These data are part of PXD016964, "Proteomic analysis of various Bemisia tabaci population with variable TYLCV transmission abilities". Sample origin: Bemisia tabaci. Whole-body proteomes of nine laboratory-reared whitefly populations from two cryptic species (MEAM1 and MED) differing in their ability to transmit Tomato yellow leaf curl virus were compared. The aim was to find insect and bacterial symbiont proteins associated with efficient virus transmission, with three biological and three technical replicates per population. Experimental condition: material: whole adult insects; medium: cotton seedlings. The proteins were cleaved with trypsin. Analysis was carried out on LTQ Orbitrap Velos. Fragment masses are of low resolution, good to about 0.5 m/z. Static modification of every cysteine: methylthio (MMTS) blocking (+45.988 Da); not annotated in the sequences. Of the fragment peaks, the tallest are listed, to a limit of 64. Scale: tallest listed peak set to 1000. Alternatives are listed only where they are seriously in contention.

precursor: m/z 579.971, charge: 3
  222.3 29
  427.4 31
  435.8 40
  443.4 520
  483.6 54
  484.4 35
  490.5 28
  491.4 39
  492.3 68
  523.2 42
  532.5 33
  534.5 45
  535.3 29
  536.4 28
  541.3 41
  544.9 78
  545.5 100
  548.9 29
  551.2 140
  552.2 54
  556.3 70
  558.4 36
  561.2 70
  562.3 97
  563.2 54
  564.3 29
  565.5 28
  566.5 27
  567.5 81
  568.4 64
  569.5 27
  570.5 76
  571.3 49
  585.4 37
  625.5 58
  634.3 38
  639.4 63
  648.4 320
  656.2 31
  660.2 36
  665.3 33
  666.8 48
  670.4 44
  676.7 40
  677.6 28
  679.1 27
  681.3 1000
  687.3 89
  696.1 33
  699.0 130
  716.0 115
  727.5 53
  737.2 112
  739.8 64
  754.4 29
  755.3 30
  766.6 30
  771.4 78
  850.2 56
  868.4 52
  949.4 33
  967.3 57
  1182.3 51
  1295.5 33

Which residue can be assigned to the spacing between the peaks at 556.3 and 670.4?
gap=114.1; residue=asparagine (N); residue mass=114.0

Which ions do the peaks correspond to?
mz,ion
443.4,y4
556.3,y5 +I
670.4,y6 +N
771.4,y7 +T
435.8,y8²⁺ +V
492.3,y9²⁺ +L
585.4,y10²⁺ +W
666.8,y11²⁺ +Y
755.3,b5
868.4,b6 +L
967.3,b7 +V
648.4,b10²⁺ +TNI
551.2,b4-H2O
737.2,b5-H2O
552.2,b4-H2O 13C

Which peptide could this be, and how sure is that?
EYLYWLVTNIPGNR (99%)